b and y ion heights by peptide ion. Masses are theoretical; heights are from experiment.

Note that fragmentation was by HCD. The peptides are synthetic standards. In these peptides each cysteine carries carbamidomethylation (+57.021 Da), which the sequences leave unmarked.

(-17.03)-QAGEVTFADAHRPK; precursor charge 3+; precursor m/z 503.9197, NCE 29
147.113 30 [y1]
183.076 110 [b2]
244.166 60 [y2]
304.685 40 [y5(2+)]
362.198 40 [y6(2+)]
369.140 230 [b4]
397.717 140 [y7(2+)]
400.267 30 [y3]
468.209 20 [b5]
471.251 290 [y8(2+)]
521.775 1000 [y9(2+)]
537.326 60 [y4]
569.257 30 [b6]
571.309 820 [y10(2+)]
608.363 60 [y5]
635.831 40 [y11(2+)]
664.341 130 [y12(2+)]
723.390 70 [y6]
794.427 110 [y7]
941.495 40 [y8]
1042.543 10 [y9]

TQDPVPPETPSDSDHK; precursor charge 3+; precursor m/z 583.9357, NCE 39
147.113 920 [y1]
230.114 690 [b2]
284.172 1000 [y2]
345.140 670 [b3]
393.175 90 [y7(2+)]
399.199 90 [y3]
442.193 360 [b4]
486.231 270 [y4]
541.262 410 [b5]
601.258 100 [y5]
605.273 310 [y11(2+)]
638.314 80 [b6]
688.290 390 [y6]
785.342 890 [y7]
1015.433 70 [y9]
1062.510 210 [b10]
1112.485 300 [y10]
1209.538 120 [y11]

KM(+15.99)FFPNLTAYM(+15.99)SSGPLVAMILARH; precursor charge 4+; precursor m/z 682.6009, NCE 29
156.077 1000 [y1]
212.107 98 [b3(2+)]
312.178 98 [y2]
383.215 122 [y3]
391.189 122 [b6(2+)]
406.234 49 [y7(2+)]
447.731 122 [b7(2+)]
496.299 244 [y4]
498.255 244 [b8(2+)]
533.773 73 [b9(2+)]
554.622 195 [y15(3+)]
570.274 268 [b4]
578.301 73 [y16(3+)]
589.347 122 [y11(2+)]
609.383 146 [y5]
632.863 146 [y12(2+)]
676.379 561 [y13(2+)]
740.424 219 [y6]
749.897 585 [y14(2+)]
781.370 512 [b6]
811.461 415 [y7]
831.429 659 [y15(2+)]
866.947 463 [y16(2+)]
894.454 268 [b7]
910.529 98 [y8]
917.471 195 [y17(2+)]
995.502 98 [b8]
1066.539 122 [b9]
1177.687 73 [y11]

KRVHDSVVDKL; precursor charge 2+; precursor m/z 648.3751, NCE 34
260.197 561 [y2]
362.198 143 [b6(2+)]
375.224 367 [y3]
411.733 367 [b7(2+)]
461.267 286 [b8(2+)]
474.292 102 [y4]
518.780 571 [b9(2+)]
521.331 163 [b4]
582.828 663 [b10(2+)]
584.328 143 [y10(2+)]
636.358 510 [b5]
660.393 133 [y6]
723.390 92 [b6]
822.458 459 [b7]
921.526 765 [b8]
1036.553 1000 [b9]

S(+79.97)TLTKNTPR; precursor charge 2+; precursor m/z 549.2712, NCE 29
175.119 40 [y1]
269.053 30 [b2]
272.172 150 [y2]
308.182 50 [y5(2+)]
358.706 190 [y6(2+)]
373.219 120 [y3]
382.137 20 [b3]
415.248 240 [y7(2+)]
465.772 250 [y8(2+)]
483.185 30 [b4]
487.262 510 [y4]
615.357 310 [y5]
716.405 1000 [y6]
829.489 80 [y7]

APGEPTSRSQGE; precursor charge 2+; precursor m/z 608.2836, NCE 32
148.060 10 [y1]
169.097 110 [b2]
205.082 20 [y2]
226.119 80 [b3]
355.161 380 [b4]
431.207 160 [y8(2+)]
506.246 30 [b10(2+)]
572.765 460 [y11(2+)]
576.274 10 [y5]
663.306 30 [y6]
764.353 50 [y7]
861.406 1000 [y8]
990.449 40 [y9]
1047.470 260 [y10]
1144.523 10 [y11]